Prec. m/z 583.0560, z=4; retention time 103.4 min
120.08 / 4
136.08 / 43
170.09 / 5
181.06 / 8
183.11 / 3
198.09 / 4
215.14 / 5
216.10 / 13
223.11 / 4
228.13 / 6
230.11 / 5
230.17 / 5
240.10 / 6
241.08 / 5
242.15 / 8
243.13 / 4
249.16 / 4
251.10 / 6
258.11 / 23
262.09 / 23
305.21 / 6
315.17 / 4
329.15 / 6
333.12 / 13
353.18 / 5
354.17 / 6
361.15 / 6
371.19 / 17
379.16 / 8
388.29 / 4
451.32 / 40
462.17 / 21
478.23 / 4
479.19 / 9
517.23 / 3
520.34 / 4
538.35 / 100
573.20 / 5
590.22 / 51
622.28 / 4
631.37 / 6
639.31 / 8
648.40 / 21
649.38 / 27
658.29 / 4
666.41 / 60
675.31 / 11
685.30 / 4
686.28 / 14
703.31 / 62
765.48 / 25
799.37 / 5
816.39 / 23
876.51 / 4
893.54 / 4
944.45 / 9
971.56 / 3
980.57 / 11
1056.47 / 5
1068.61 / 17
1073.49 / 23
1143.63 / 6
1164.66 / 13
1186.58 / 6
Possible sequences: {"NM(+15.99)AEQIIQEIYSQVQSK(+304.21)": 0.99}
Elemental formula: C94[13C]7H166N24[15N]2O34S; Theoretical neutral mass: 2328.1956 Da; Backbone bonds with an ion: 15 of 16; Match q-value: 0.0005; Protein match: Transketolase (Tkt, P50137); Organism: Rattus norvegicus; Measured neutral mass: 2328.195 Da; Order not shown by the fragments: N1-M2
What each peak is: 451.32 is y1; 538.35 is y2; 666.41 is y3; 765.48 is y4; 893.54 is y5; 980.57 is y6; 1143.63 is y7; 262.09 is b2; 333.12 is b3; 462.17 is b4; 590.22 is b5; 703.31 is b6; 816.39 is b7; 944.45 is b8; 1073.49 is b9; 1186.58 is b10; 520.34 is y2-18; 648.40 is y3-18; 649.38 is y3-17; 876.51 is y5-17; 198.09 is b2-64; 573.20 is b5-17; 639.31 is b6-64; 685.30 is b6-18; 686.28 is b6-17; 799.37 is b7-17; 1056.47 is b9-17; 675.31 is a6; 215.14 is int(EI-28); 216.10 is int(SQ); 223.11 is int(YS-28); 228.13 is int(QV); 230.11 is int(EQ-28); 240.10 is int(EQ-18); 242.15 is int(QI); 243.13 is int(EI); 251.10 is int(YS); 258.11 is int(EQ); 315.17 is int(SQV); 329.15 is int(AEQ); 353.18 is int(EQI-18); 361.15 is int(YSQ-18); 371.19 is int(EQI); 379.16 is int(YSQ); 478.23 is int(YSQV); 136.08 is imm(Y); 305.21 is intact tag

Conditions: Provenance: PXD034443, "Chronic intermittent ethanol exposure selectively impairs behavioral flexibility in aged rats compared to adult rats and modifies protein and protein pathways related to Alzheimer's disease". The sample analysed here came from Rattus norvegicus. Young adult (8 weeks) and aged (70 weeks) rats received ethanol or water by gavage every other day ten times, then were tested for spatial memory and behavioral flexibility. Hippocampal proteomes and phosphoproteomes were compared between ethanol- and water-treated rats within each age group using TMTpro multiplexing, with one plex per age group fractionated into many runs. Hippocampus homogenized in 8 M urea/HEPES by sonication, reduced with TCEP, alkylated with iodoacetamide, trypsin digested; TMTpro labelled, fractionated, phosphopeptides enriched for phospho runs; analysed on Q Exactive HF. Sample conditions: material: hippocampus; time: young adult (8 weeks old at start); tmt mix: ethanol gavage and water gavage rats; fraction: 1. Protein digestion was performed with trypsin. Instrument for these spectra: Q Exactive HF.